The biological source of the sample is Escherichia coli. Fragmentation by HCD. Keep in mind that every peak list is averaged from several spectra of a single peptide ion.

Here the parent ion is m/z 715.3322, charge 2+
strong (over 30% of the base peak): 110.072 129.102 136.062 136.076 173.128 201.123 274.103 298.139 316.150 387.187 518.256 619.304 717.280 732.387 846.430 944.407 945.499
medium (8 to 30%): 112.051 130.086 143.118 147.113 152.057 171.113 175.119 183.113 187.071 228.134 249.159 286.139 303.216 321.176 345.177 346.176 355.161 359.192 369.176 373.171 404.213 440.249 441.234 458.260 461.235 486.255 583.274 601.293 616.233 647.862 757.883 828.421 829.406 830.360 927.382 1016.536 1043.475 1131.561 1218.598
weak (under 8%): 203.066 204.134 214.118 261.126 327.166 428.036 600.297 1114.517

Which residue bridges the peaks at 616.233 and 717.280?
The step is 101.047; threonine (T) has residue mass 101.048 and matches it.

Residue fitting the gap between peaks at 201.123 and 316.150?
They sit 115.027 apart, and that matches aspartate (D) (residue mass 115.027).

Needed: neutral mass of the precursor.
(m/z − 1.00728) × 2 = 1428.650 Da.

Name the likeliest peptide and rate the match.
LSDAVNLTGGT(+79.97)SSK
Conf.: good, 85%
Runners-up: LSDAVNLTGGTSS(+79.97)K (speculative, 5%); LSDAVNLTGGTS(+79.97)SK (speculative, 5%)

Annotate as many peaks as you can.
129.102 [y1-H2O] | 130.086 [y1-NH3] | 143.118 [int AV-CO] | 147.113 [y1] | 171.113 [int AV] | 173.128 [a2] | 183.113 [b2-H2O] | 187.071 [int DA] | 201.123 [b2] | 203.066 [int SD] | 214.118 [int VN] | 228.134 [int NL] | 274.103 [int SDA] | 286.139 [int DAV] | 298.139 [b3-H2O] | 316.150 [b3] | 321.176 [y3] | 359.192 [a4] | 369.176 [b4-H2O] | 373.171 [int SDAV] | 387.187 [b4] | 404.213 [y4-H3PO4] | 458.260 [a5] | 461.235 [y5-H3PO4] | 486.255 [b5] | 518.256 [y6-H3PO4] | 583.274 [b6-NH3] | 600.297 [b6] | 616.233 [y6] | 619.304 [y7-H3PO4] | 717.280 [y7] | 732.387 [y8-H3PO4] | 830.360 [y8] | 846.430 [y9-H3PO4] | 927.382 [y9-NH3] | 944.407 [y9] | 945.499 [y10-H3PO4] | 1016.536 [y11-H3PO4] | 1043.475 [y10] | 1114.517 [y11] | 1131.561 [y12-H3PO4] | 1218.598 [y13-H3PO4]

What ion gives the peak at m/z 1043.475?
The peak at m/z 1043.475 is assigned to y10, which represents the last 10 residues (VNLTGGTSSK), charge 1+.

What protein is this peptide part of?
Colicin I receptor (cirA, P17315), residues 343 to 356.

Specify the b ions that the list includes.
b2, b3, b4, b5 and b6.